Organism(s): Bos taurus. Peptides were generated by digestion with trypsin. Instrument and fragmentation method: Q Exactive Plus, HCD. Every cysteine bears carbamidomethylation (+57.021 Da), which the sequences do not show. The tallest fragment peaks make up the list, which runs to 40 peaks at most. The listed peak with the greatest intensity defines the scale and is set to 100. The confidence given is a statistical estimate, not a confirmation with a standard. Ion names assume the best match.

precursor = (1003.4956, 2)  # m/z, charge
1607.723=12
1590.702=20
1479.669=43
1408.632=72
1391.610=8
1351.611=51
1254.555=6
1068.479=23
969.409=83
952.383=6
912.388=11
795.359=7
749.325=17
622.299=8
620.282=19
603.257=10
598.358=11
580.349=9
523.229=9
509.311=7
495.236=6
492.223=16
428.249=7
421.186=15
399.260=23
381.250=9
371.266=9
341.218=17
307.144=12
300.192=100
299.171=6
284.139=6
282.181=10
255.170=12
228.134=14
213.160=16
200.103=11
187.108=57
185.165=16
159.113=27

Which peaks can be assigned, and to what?
y2 = 307.144; y3 = 421.186; y4 = 492.223; y5 = 620.282; y6 = 749.325; y7 = 912.388; y8 = 969.409; y9 = 1068.479; y10 = 1254.555; y11 = 1351.611; y12 = 1408.632; y13 = 1479.669; y14 = 1607.723; b2 = 187.108; b3 = 300.192; b4 = 399.260; b6 = 598.358; y5-NH3 = 603.257; y8-NH3 = 952.383; y12-NH3 = 1391.610; y14-NH3 = 1590.702; y14-H2O 2+ = 795.359; b3-H2O = 282.181; b4-H2O = 381.250; b5-H2O = 509.311; b6-H2O = 580.349; a2 = 159.113; a4 = 371.266; internal VL-CO = 185.165; internal QA = 200.103; internal VL = 213.160; internal VQ = 228.134; internal PW = 284.139; internal VQA = 299.171; internal LVQ = 341.218

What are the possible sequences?
SVLVQAGPWVGYEQANCK [confident, 99%]